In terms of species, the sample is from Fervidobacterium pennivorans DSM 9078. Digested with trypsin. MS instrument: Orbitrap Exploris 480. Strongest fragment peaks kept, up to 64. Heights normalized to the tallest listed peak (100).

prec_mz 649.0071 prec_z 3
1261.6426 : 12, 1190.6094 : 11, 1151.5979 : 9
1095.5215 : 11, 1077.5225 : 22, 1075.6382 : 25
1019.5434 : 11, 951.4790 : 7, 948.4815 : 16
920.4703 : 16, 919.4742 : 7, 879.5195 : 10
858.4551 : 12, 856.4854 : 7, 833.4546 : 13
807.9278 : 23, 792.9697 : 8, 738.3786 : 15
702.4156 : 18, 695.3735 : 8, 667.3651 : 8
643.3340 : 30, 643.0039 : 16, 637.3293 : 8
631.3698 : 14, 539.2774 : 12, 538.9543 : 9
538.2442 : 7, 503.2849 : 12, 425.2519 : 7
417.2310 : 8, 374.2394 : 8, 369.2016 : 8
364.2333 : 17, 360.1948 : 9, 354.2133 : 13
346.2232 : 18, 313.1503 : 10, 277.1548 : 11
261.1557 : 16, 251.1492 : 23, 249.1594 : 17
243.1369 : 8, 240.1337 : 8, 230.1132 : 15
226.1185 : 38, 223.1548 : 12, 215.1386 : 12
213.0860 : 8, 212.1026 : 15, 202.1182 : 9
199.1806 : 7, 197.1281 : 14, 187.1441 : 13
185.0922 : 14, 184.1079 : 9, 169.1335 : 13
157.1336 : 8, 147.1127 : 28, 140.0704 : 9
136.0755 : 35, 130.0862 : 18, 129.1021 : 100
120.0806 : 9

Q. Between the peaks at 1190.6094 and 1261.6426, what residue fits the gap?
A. The spacing comes out at 71.0332. That corresponds to alanine (A), residue mass 71.0371.

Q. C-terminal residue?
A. K = lysine.

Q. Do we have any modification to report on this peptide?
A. No.

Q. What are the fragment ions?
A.
147.1127,y1 +K
261.1557,y2 +N
374.2394,y3 +L
503.2849,y4 +E
702.4156,y6 +AK
833.4546,y7 +M
417.2310,y7(2+)
948.4815,y8 +D
1077.5225,y9 +E
1190.6094,y10 +I
1261.6426,y11 +A
695.3735,y12(2+) +K
807.9278,y14(2+) +PQ
538.9543,y14(3+)
858.4551,y15(2+) +T
230.1132,b2 +QT
129.1021,y1-H2O
130.0862,y1-NH3
243.1369,y4-H2O(2+)
212.1026,b2-H2O
213.0860,b2-NH3
313.1503,b3-H2O
738.3786,b7-NH3
369.2016,b7-H2O(2+)
1095.5215,b10-NH3
202.1182,a2
643.0039,precursor-H2O(3+)
643.3340,precursor-NH3(3+)
226.1185,int. PQ
354.2133,int. PQK
425.2519,int. PQKA

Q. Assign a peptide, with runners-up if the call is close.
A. QTTPQKAIEDMAKELNK (0.99)